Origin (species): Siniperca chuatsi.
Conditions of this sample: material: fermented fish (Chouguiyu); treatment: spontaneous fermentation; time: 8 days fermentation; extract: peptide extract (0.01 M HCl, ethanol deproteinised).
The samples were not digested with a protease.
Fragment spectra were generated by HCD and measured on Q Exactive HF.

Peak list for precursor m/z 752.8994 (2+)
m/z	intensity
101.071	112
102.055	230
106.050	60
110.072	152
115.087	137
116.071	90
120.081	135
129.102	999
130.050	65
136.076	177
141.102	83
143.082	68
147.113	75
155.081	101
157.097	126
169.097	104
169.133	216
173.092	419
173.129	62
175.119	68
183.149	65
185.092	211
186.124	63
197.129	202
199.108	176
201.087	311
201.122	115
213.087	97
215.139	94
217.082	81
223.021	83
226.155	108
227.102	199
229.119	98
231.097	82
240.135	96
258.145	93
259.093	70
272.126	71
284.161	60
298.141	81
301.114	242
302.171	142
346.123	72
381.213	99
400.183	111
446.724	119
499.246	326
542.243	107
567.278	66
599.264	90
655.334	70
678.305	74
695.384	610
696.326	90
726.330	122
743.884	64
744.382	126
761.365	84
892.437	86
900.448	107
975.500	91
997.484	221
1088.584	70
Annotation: y1 +R (175.119) | y12++ (695.384) | b3 +DGQ (301.114) | b4 +V (400.183) | y6-NH3 (761.365) | y8-NH3 (975.500) | y9-NH3 (1088.584) | prec-H2O++ (743.884) | prec-NH3++ (744.382) | immonium Q (101.071) | immonium E (102.055) | immonium F (120.081)
First choice: DGQVITIGNERFR
Confidence: 90%
Close rivals: none found
Formula: C64H105N21O21 | Calculated mass: 1503.7794 Da | Bonds covered: 4 of 12 | Observed mass: 1503.784 Da | Order not fixed by the main ion series: G2-Q3, I5-F12